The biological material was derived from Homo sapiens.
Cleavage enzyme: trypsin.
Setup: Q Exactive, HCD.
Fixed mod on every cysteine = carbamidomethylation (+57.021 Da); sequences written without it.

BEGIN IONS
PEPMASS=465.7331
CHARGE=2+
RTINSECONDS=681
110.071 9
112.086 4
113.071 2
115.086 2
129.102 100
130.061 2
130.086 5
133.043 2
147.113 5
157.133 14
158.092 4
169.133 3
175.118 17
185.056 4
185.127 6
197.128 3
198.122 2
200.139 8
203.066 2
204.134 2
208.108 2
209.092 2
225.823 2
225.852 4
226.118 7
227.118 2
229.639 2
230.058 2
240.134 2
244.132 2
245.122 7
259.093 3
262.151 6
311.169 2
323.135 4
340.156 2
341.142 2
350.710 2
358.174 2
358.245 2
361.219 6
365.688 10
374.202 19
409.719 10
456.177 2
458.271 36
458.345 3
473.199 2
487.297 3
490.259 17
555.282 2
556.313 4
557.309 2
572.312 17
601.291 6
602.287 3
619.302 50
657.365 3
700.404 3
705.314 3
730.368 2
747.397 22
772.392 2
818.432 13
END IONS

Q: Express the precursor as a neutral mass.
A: It comes to 929.452 Da, via (m/z − 1.00728) × 2.

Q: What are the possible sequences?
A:
1. DDKNPVSR - 99%

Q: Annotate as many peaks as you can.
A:
| m/z | ion |
|---|---|
| 112.086 | imm. R-NH3 |
| 158.092 | y1-NH3 |
| 175.118 | y1 |
| 203.066 | a2 |
| 229.639 | y4²⁺ |
| 245.122 | y2-NH3 |
| 262.151 | y2 |
| 311.169 | int. NPV |
| 341.142 | b3-H2O |
| 350.710 | y6²⁺ |
| 358.174 | int. DKN |
| 361.219 | y3 |
| 456.177 | b4-NH3 |
| 458.271 | y4 |
| 473.199 | b4 |
| 555.282 | y5-NH3 |
| 572.312 | y5 |
| 700.404 | y6 |

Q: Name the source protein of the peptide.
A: SWI/SNF complex subunit SMARCC2 (SMARCC2, Q8TAQ2), residues 261 to 268.

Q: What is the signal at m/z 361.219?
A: It is y3 at m/z 361.219: the last 3 residues (VSR), charge 1+.